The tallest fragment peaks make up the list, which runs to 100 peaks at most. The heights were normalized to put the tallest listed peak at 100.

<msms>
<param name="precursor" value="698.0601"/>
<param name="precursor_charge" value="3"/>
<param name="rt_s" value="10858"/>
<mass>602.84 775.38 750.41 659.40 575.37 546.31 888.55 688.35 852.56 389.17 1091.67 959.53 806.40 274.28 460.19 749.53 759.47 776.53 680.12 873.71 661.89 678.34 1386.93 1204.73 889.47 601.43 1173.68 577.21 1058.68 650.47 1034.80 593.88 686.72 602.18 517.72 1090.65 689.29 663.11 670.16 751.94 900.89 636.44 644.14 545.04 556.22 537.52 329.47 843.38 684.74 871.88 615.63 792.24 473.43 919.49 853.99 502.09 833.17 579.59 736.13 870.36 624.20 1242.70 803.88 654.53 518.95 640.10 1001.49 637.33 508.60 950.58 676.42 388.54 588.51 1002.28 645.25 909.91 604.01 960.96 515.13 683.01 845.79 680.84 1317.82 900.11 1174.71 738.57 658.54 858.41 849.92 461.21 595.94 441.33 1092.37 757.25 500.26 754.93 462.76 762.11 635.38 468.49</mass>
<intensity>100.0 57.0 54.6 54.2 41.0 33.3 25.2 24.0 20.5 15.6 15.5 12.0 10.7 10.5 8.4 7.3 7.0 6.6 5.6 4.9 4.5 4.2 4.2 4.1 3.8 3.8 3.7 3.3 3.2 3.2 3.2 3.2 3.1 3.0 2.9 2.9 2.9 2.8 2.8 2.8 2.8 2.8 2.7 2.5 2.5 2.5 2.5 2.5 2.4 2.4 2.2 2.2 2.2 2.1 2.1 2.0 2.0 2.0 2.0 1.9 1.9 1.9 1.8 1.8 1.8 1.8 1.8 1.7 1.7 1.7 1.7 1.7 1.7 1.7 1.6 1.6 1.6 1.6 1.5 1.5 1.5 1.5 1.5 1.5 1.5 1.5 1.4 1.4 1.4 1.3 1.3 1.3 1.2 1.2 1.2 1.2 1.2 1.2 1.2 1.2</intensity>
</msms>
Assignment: (+229.16)-YLATAGLDGLLSIWDVR (confidence 0.99)
Modified residues: a TMT 6/10/11-plex tag on the N-terminus; Chemical formula: C94[13C]4H155N22[15N]O27; Explained intensity: 78%; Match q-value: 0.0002; From protein: U3 small nucleolar RNA-associated protein 7 (PAPYR_2319, A0ABQ8USG7); Position in protein: 290-306; Precursor neutral mass: 2091.158 Da
Assigned peaks: y2 (274.28), y3 (389.17), b7++ (460.19), b9++ (546.31), y4 (575.37), b10-H2O++ (593.88), b10++ (602.84), y11++ (644.14), b11++ (659.40), b4 (678.34), y5 (688.35), y5 iso1 (689.29), b5 (749.53), b13-H2O++ (750.41), b13++ (759.47), y6 (775.38), y6 iso1 (776.53), b6 (806.40), b14++ (852.56), y7 (888.55), y7 iso1 (889.47), b7 (919.49), b16++ (959.53), y9 (1058.68), b9 (1091.67), y10 (1173.68), y10 iso1 (1174.71), b10 (1204.73)

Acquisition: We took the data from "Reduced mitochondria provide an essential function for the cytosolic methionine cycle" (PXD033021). Sample source (organism): Paratrimastix pyriformis. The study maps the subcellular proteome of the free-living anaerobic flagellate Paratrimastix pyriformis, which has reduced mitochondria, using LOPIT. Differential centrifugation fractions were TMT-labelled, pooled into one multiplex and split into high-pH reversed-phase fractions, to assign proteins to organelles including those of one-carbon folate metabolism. Sample details: material: cells; tmt channels: differential centrifugation subcellular fractions (LOPIT). Proteins were subjected to digestion with trypsin. Precursors were fragmented using CID; instrument: Orbitrap Fusion. Fragments were measured at unit resolution, so match them within 0.5 m/z.